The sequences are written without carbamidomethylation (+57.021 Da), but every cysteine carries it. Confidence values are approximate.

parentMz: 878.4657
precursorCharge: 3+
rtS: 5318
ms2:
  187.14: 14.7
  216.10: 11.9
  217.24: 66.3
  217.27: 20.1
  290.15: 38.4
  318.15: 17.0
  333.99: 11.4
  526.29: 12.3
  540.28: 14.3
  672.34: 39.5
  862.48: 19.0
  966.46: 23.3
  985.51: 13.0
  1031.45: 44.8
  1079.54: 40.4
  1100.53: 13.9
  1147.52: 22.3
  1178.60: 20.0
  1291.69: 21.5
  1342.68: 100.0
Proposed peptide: FKNKDFDAIVIPGYYTETGLITK (low, 60%)
Precursor neutral mass: 2632.375 Da
Ion assignments: 540.28 b9 2+; 862.48 y8; 966.46 b8; 1079.54 b9; 1178.60 b10; 1291.69 b11; 1342.68 y12

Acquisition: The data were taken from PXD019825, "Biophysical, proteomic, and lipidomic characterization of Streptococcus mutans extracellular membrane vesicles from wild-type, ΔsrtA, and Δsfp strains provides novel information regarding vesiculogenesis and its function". Derived from Streptococcus mutans serotype C. Streptococcus mutans wild type and deletion mutants of sortase A and the 4'-phosphopantetheinyl transferase Sfp were compared. These runs are the proteomes of cytoplasmic membrane preparations from each strain. The design tests how the gene deletions change the membrane proteome. The sample: material: cytoplasmic membrane; medium: Terleckyj defined medium; genotype: srtA deletion. Digest: trypsin. Spectrometer: Q Exactive HF.